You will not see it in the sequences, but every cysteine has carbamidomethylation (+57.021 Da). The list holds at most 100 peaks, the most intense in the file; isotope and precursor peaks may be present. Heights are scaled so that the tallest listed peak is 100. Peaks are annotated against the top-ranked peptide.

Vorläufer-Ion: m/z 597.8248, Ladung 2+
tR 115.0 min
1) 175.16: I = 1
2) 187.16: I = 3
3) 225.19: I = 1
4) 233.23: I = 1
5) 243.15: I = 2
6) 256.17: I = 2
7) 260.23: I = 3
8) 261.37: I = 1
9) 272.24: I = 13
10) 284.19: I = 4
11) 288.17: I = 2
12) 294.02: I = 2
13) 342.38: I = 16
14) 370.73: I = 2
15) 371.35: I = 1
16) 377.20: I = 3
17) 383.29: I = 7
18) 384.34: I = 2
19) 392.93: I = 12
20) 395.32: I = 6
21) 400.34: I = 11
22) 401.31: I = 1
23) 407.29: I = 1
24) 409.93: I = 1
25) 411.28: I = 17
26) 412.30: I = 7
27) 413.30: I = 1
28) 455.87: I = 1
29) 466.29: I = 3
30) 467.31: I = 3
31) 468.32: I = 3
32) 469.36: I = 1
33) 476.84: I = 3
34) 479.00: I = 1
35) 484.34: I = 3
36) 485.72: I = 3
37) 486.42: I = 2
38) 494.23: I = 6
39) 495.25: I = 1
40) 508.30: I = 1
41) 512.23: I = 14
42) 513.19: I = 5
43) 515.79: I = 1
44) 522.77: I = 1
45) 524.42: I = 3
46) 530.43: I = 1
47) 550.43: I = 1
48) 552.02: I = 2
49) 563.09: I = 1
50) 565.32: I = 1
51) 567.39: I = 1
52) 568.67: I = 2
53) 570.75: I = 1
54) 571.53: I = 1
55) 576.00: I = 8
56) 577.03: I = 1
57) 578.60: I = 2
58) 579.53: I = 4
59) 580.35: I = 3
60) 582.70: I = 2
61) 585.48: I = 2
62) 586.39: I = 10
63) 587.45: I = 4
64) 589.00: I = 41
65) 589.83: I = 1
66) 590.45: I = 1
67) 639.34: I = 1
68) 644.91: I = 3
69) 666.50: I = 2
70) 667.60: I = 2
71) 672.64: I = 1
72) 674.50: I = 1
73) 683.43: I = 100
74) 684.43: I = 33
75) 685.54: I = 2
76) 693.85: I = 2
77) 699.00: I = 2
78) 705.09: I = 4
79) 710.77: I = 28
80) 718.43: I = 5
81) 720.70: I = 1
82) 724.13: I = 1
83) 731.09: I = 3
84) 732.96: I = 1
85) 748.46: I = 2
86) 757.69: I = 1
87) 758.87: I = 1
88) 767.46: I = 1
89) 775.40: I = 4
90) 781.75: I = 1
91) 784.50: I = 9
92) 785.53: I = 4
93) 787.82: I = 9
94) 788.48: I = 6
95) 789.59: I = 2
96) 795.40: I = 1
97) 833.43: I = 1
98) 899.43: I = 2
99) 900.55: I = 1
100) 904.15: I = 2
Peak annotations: 272.24 y2, 342.38 y5^2, 392.93 y6^2, 400.34 y3, 401.31 y3 13C, 411.28 b3, 484.34 a4, 494.23 b4-H2O, 512.23 b4, 513.19 b4 13C, 586.39 y4, 587.45 y4 13C, 589.00 precursor-H2O^2, 666.50 y5-NH3, 683.43 y5, 684.43 y5 13C, 784.50 y6, 785.53 y6 13C
Potential peptides:
1) [Gln->pyro-Glu]-QLWTPWKPR (prob. 99%)
Chemical formula: C59H83N15O12
Theoretical neutral mass: 1193.6346 Da
Intensity explained: 59%
Bonds covered: 5 of 8
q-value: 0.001
Observed mass: 1193.635 Da

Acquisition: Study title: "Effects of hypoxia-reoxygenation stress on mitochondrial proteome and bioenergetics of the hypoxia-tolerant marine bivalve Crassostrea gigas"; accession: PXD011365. The sample material stems from Magallana gigas. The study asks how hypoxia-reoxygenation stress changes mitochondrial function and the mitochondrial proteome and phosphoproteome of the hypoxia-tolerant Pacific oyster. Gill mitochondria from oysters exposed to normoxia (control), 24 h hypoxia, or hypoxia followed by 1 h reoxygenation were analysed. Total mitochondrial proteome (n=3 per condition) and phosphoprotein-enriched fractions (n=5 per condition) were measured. The protease here was trypsin. Fragmentation | CID. Fragment masses are of low resolution, good to about 0.5 m/z.